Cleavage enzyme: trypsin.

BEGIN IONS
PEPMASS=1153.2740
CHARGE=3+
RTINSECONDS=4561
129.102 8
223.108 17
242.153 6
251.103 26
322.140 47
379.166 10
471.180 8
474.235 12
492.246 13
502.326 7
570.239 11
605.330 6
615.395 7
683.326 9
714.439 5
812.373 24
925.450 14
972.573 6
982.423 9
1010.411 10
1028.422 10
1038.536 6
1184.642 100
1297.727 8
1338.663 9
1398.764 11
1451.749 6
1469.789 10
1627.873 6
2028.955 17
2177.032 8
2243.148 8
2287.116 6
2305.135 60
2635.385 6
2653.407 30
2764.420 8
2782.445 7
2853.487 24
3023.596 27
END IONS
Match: SYAIGIAEPLSLHVDTYGTATIPDEEVIEIIK - highly likely
Modified residues: none
Chemical formula: C157H249N35O52
Precursor error: +2.5 ppm
Observed mass: 3456.800 Da
Ions assigned:
mz,ion
1184.642,y_10
322.140,b_3
2653.407,y_24
3023.596,y_28
251.103,b_2
2853.487,y_26
223.108,a_2
492.246,b_5
474.235,b_5-H2O
1398.764,y_12
570.239,internal-PDEEV
683.326,internal-PDEEVI
129.102,y_1-H2O
1297.727,y_11
2243.148,y_20
2764.420,y_25-H2O
2782.445,y_25
502.326,y_4
605.330,b_6
242.153,internal-AIG
2635.385,y_24-H2O
1627.873,y_15